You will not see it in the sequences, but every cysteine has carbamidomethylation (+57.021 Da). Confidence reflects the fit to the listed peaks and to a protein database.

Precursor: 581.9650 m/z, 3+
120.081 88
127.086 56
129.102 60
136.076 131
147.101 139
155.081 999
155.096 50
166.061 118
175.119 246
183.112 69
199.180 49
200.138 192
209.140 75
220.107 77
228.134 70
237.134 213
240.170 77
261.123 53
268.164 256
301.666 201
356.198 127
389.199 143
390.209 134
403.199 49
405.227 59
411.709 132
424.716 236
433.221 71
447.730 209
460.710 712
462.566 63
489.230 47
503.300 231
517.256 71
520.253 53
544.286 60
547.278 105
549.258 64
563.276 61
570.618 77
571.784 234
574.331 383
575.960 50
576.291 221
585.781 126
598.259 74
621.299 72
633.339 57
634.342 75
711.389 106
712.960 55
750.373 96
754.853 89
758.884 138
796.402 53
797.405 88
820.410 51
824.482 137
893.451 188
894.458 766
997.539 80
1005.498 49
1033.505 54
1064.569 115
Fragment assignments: {"175.12": "y1+ +R", "390.21": "y4+ +GSA", "503.30": "y5+ +L", "574.33": "y6+ +A", "711.39": "y7+ +H", "356.20": "y7++", "824.48": "y8+ +L", "489.23": "y9++ +D(ca)", "758.88": "y14++", "228.13": "b2+ +NL", "1033.51": "b9+", "585.78": "b10++ +H", "621.30": "b11++ +A", "750.37": "y14-NH3++", "200.14": "a2+", "1005.50": "a9+", "575.96": "precursor-H2O+++", "576.29": "precursor-NH3+++"}
Likeliest peptide: NLNQALLDLHALGSAR plus a calcium ion in place of two protons (+37.947 Da), site not determined
Estimated confidence: very likely
Other possibilities: none found

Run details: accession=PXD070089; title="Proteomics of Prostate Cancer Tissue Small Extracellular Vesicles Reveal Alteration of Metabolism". Sample from Mus musculus. Recorded for this sample: material: prostate tissue small extracellular vesicles; extract: ultracentrifugation with iodixanol density cushion. Peptides were produced with trypsin as the protease. Precursors were fragmented using HCD; instrument: Q Exactive HF.